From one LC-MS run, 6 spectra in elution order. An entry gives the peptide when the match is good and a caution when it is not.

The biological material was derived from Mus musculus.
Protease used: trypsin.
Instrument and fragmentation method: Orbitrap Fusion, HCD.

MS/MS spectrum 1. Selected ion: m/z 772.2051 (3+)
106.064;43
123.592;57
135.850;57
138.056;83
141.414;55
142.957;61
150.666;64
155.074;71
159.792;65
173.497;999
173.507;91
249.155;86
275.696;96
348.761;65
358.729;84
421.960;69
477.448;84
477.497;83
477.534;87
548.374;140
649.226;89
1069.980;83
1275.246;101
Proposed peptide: no reliable match

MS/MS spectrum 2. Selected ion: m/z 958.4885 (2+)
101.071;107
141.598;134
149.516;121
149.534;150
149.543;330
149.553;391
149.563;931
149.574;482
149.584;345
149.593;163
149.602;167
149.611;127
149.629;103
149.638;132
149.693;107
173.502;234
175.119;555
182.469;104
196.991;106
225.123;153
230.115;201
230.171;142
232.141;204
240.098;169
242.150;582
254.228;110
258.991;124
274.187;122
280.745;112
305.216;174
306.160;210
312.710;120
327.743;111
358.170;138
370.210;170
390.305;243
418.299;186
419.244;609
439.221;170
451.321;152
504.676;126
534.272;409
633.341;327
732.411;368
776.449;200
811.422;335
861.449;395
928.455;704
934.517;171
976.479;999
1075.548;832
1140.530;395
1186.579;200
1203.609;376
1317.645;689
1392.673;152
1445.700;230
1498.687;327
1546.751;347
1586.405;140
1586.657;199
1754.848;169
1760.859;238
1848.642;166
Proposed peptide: (tmtpro)-IGTAEPDYGALYEGR
Probability: 70%
Other possibilities: -
Explained peaks:
- 175.119: y1+ +R
- 232.141: y2+ +G
- 928.455: y8+
- 1140.530: y10+ +PD
- 1498.687: y14+
- 418.299: b1+ +(tmtpro)-I
- 776.449: b5+
- 390.305: a1+
- 305.216: tag ion

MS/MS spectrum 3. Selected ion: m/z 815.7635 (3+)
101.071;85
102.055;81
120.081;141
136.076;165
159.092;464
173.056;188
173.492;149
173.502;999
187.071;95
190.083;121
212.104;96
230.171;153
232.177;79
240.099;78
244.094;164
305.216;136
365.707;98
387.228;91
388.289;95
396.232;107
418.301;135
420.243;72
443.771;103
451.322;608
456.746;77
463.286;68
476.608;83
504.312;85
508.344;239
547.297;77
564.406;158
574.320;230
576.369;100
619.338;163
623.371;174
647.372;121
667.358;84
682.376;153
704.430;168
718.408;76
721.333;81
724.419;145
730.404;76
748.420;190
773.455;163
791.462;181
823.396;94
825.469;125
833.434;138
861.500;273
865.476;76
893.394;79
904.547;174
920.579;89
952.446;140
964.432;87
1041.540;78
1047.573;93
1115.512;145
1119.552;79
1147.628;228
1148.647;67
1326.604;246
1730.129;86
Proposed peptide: unidentified

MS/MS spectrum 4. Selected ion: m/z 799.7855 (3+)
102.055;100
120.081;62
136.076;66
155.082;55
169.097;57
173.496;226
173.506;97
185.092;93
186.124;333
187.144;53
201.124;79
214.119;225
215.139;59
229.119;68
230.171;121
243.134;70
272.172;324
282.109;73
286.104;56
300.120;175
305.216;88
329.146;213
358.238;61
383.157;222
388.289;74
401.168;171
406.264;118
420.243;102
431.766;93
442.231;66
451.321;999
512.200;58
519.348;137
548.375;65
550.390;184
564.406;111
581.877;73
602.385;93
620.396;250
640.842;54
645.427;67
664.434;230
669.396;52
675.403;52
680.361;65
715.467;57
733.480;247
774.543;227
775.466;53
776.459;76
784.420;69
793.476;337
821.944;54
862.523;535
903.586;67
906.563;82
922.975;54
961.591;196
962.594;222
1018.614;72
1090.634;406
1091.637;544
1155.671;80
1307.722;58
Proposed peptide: no confident match
Part of the spectrum fits: (tmtpro)-TITLEVEPSDTIENVK(tmtpro) (3+, m/z 799.45): y1+ 451.321, b2+ 519.348, y2+ 550.390, b3+ 620.396, y3+ 664.434, b4+ 733.480, y4+ 793.476, b5+ 862.523, y5+ 906.563, b6+ 961.591, b7+ 1090.634

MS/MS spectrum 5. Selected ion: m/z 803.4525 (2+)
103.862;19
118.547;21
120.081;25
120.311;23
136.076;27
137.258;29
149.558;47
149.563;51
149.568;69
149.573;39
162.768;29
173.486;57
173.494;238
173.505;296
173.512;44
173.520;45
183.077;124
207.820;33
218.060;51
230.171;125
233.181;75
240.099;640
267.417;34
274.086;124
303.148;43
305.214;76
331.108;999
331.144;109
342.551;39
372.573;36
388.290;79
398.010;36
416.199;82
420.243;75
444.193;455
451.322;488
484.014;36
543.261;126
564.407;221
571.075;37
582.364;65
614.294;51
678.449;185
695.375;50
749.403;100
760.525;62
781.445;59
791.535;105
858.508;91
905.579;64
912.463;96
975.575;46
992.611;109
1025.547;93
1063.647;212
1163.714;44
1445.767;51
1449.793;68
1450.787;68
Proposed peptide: no peptide assigned

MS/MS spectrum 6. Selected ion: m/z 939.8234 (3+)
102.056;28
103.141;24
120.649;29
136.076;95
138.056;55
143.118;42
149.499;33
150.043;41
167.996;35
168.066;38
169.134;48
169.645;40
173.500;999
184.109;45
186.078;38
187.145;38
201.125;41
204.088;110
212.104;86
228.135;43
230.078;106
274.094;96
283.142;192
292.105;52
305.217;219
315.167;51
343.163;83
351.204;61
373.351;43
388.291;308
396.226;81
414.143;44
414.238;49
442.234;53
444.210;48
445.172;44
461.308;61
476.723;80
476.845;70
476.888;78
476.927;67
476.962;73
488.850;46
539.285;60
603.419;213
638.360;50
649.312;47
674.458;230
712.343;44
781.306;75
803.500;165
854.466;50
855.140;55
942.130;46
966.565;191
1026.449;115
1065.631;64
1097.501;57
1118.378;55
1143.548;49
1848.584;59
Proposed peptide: unknown